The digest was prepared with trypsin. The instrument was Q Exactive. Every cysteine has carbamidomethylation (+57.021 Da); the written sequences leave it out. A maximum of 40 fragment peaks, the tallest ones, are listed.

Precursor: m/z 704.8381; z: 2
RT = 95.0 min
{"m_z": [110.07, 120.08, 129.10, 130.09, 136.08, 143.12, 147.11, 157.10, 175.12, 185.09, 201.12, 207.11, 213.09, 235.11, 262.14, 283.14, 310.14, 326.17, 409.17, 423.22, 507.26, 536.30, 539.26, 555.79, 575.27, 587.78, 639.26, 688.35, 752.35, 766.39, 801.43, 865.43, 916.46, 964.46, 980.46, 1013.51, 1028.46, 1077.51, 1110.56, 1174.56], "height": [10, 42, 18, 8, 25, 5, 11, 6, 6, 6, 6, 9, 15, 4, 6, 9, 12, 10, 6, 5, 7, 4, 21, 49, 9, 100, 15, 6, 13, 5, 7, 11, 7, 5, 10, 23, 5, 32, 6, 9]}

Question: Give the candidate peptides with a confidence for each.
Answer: FSPPDILTEM(ox)DK
ID confidence: very strong, 99%
Competing matches: none found

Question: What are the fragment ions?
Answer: 147.11 -> y1 | 262.14 -> y2 | 409.17 -> y3 | 639.26 -> y5 | 752.35 -> y6 | 865.43 -> y7 | 980.46 -> y8 | 1077.51 -> y9 | 539.26 -> y9²⁺ | 1174.56 -> y10 | 587.78 -> y10²⁺ | 235.11 -> b2 | 129.10 -> y1-H2O | 130.09 -> y1-NH3 | 575.27 -> y5-CH4SO | 688.35 -> y6-CH4SO | 801.43 -> y7-CH4SO | 916.46 -> y8-CH4SO | 1013.51 -> y9-CH4SO | 507.26 -> y9-CH4SO²⁺ | 1110.56 -> y10-CH4SO | 555.79 -> y10-CH4SO²⁺ | 207.11 -> a2 | 157.10 -> int SP-CO | 185.09 -> int SP | 213.09 -> int PD | 310.14 -> int PPD | 326.17 -> int PDI | 423.22 -> int PPDI | 536.30 -> int PPDIL | 120.08 -> immonium F

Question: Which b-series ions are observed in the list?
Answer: b2.

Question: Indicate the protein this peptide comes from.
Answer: LRPPRC (MEDL_48051, A0A8S3TNW7), residues 168 to 179 (shared; other genes: 1).

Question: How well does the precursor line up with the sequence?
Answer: Calculated m/z 704.8369 implies an error of +1.7 ppm.

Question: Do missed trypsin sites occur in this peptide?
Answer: No missed sites.